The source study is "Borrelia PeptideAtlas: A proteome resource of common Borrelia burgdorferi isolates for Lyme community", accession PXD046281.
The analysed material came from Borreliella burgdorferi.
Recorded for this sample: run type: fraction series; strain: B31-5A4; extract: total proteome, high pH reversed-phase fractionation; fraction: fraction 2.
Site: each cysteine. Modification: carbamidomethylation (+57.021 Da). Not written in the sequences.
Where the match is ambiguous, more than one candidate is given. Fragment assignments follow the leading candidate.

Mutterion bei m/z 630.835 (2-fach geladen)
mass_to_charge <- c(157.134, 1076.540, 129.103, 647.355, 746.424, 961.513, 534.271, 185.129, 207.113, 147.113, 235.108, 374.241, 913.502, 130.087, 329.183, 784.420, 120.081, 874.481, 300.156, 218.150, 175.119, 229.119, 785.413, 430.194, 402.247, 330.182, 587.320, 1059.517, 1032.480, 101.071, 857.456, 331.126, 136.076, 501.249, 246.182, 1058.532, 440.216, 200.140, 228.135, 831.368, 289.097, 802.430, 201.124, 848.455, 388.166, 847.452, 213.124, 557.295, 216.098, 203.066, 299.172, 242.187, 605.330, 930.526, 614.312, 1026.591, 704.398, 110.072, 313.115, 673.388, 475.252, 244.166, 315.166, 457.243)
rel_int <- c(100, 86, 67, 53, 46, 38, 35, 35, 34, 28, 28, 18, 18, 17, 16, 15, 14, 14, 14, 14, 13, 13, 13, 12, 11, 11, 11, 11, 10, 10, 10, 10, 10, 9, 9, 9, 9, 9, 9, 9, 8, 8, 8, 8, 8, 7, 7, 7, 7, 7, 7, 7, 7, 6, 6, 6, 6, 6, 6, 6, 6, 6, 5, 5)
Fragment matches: 129.103 is y1-H2O | 746.424 is y6 | 961.513 is y8 | 147.113 is y1 | 130.087 is y1-NH3 | 874.481 is y7 | 300.156 is b2 | 218.150 is y2 | 101.071 is Q immonium | 857.456 is y7-NH3 | 200.140 is y2-H2O | 201.124 is y2-NH3
Proposed sequence: (+42.01)-EKSQRMQLAK
Confidence: fairly high
Molecular formula: C52H93N17O17S; Calculated monoisotopic mass: 1259.6656 Da; Share of listed intensity explained: 26%; Cleavages seen: 5 of 9; Observed mass: 1259.655 Da; Residues whose order the peaks leave open: E1-K2, R5-L8